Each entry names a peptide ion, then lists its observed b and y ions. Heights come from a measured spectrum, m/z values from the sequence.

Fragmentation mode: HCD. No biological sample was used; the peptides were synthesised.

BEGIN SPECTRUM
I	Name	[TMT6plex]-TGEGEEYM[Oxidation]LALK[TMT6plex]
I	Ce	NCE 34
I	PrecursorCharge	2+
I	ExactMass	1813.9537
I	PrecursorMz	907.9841
MZ	intensity %	assignment
331.218	32	b1+
376.276	100	y1+
388.239	10	b2+
489.360	50	y2+
517.282	51	b3+
560.397	44	y3+
574.303	10	b4+
673.481	22	y4+
703.346	32	b5+
820.516	7	y5+
832.389	48	b6+
983.580	8	y6+
995.452	33	b7+
1112.622	9	y7+
1142.487	13	b8+
1255.571	11	b9+
1298.686	15	y9+
1326.609	18	b10+
1439.693	10	b11+
END SPECTRUM

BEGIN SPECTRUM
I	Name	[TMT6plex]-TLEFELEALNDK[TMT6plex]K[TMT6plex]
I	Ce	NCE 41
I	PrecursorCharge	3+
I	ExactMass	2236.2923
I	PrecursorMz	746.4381
MZ	intensity %	assignment
331.218	81	b1+
367.270	83	y2++
376.276	56	y1+
424.784	10	y3++
444.302	45	b2+
481.805	16	y4++
538.347	13	y5++
573.345	98	b3+
573.866	22	y6++
638.387	4	y7++
694.929	13	y8++
720.413	47	b4+
733.534	43	y2+
759.451	4	y9++
832.985	8	y10++
848.561	14	y3+
849.456	100	b5+
897.506	4	y11++
931.519	3	b12++
954.048	3	y12++
1075.688	14	y5+
1091.582	36	b7+
1146.725	15	y6+
1162.619	21	b8+
1275.767	15	y7+
1388.851	6	y8+
1504.773	6	b11+
1517.894	3	y9+
END SPECTRUM

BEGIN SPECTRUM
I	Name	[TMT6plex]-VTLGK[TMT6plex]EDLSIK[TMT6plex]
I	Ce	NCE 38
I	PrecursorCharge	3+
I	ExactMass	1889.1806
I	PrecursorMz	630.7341
MZ	intensity %	assignment
329.239	37	b1+
376.276	42	y1+
430.286	21	b2+
479.328	7	b5++
489.360	14	y2+
543.370	11	b3+
543.850	8	b6++
576.392	23	y3+
600.392	4	b4+
601.363	100	b7++
645.905	4	y7++
657.905	11	b8++
674.416	18	y8++
689.476	51	y4+
701.421	21	b9++
730.958	13	y9++
757.963	7	b10++
781.482	37	y10++
804.503	8	y5+
933.545	7	y6+
1201.719	3	b7+
END SPECTRUM

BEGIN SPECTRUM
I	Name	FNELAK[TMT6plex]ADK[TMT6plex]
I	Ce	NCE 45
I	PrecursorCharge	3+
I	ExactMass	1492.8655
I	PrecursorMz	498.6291
MZ	intensity %	assignment
262.119	58	b2+
376.276	100	y1+
391.161	13	b3+
460.302	29	y4++
491.303	31	y2+
495.821	57	y5++
552.363	17	y6++
562.340	52	y3+
616.884	8	y7++
673.906	2	y8++
END SPECTRUM

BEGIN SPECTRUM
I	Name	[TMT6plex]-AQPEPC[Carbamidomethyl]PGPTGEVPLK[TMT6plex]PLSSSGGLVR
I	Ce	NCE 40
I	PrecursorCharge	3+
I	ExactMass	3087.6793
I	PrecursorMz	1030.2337
MZ	intensity %	assignment
175.119	27	y1+
274.187	3	y2+
301.207	65	b1+
429.266	100	b2+
444.293	2	y4+
501.314	5	y5+
526.319	6	b3+
588.346	5	y6+
655.361	70	b4+
665.406	8	y11++
675.378	8	y7+
721.948	2	y12++
752.414	5	b5+
762.410	10	y8+
770.475	30	y13++
820.009	8	y14++
875.495	5	y9+
912.445	36	b6+
913.041	4	y16++
972.547	82	y10+
1012.091	6	y18++
1040.602	4	y19++
1066.519	14	b8+
1089.128	12	y20++
1217.670	3	y22++
1329.805	11	y11+
1442.889	4	y12+
1450.683	6	b12+
1539.942	53	y13+
1549.752	2	b13+
1639.010	8	y14+
1825.074	5	y16+
END SPECTRUM

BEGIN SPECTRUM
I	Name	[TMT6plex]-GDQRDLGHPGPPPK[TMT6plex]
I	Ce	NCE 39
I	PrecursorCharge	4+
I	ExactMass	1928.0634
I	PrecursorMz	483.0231
MZ	intensity %	assignment
237.168	7	y2++
285.694	38	y3++
287.192	2	b1+
334.221	36	y4++
343.693	1	b4++
362.731	1	y5++
370.195	6	b8+++
376.276	35	y1+
401.206	11	b5++
402.219	48	b2+
402.546	2	b9+++
411.258	4	y6++
421.553	9	b10+++
457.748	2	b6++
473.328	69	y2+
486.259	24	b7++
509.958	1	y12+++
530.277	1	b3+
554.788	100	b8++
570.381	50	y3+
603.315	4	b9++
631.826	22	b10++
667.434	8	y4+
724.456	6	y5+
971.511	4	b7+
END SPECTRUM